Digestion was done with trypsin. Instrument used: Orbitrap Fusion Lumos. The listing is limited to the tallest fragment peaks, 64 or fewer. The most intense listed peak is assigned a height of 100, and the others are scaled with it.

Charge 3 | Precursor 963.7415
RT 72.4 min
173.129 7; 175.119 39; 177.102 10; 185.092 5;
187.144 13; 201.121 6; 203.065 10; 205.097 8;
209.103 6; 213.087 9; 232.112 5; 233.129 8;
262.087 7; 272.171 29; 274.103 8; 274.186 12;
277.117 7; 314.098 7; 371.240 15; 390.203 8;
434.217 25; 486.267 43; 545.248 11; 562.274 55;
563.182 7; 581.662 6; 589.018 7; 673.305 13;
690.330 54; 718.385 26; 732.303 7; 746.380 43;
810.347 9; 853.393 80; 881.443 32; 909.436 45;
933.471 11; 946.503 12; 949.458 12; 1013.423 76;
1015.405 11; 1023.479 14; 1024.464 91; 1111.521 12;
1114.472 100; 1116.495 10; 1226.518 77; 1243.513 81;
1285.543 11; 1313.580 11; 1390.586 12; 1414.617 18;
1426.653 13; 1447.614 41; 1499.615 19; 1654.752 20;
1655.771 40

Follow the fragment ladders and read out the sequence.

The precursor appears at m/z 963.7415 with charge 3+; its neutral mass is 2888.203 Da.

y series (read from the C-terminus; start 19.018, water plus a proton):
y1 175.119: +156.101 = R
y2 274.186: +99.067 = V
y3 434.217: +160.031 = C(+57.02)
y4 562.274: +128.057 = Q
y5 690.330: +128.056 = Q
y6 853.393: +163.063 = Y
y7 1013.423: +160.030 = C(+57.02)
y8 1114.472: +101.049 = T
y9 1243.513: +129.041 = E
y10 1390.586: +147.073 = F
y11 1447.614: +57.028 = G
Going from the last y ion to the whole peptide (MH+): 1441.60 = a stretch of undetermined residues

b ladder, starting at 1.007 for a proton, read from the N-terminus:
b(n) 371.240: +370.233 = a stretch of undetermined residues
b(n) 486.267: +115.027 = D
b(n) 746.380: +260.113 = possibly L/I + M(+15.99), or P + Y (order not shown)
b(n) 909.436: +163.056 = Y
b(n) 1024.464: +115.028 = D
b(n) 1226.518: +202.054 = possibly D + S (order not shown)
b(n) 1499.615: +273.097 = possibly C(+57.02) + L/I, or S + W (order not shown)

The complement of y 1447.614 lies 216.09 from b 1226.518: possibly D + T, or E + S (order not shown)

Putting the steps together: <370.233>D<260.113>YD<202.054><216.09>GFETC(cam)YQQC(cam)VR. This is not a full sequence.

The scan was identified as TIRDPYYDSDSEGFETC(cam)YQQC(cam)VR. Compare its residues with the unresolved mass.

Gap 370.233 -> TIR (370.233)
Gap 260.113 -> PY (260.116)
Gap 202.054 -> SD (202.059)
Gap 216.09 -> SE (216.075)
Calculated mass 2888.202 Da; observed 2888.203 Da.

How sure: 0.99
Fragment ions: y1+ 175.119 | GF-CO internal 177.102 | DP-CO internal 185.092 | a2+ 187.144 | DS internal 203.065 | GF internal 205.097 | y3-NH3++ 209.103 | DP internal 213.087 | SEG internal 274.103 | y2+ 274.186 | FE internal 277.117 | b3+ 371.240 | y3+ 434.217 | b4+ 486.267 | y4-NH3+ 545.248 | y4+ 562.274 | y5-NH3+ 673.305 | y5+ 690.330 | a6+ 718.385 | b6+ 746.380 | y6+ 853.393 | a7+ 881.443 | b7+ 909.436 | y7+ 1013.423 | b8+ 1024.464 | y8+ 1114.472 | b10+ 1226.518 | y9+ 1243.513 | b11+ 1313.580 | y10+ 1390.586 | y11+ 1447.614 | b13+ 1499.615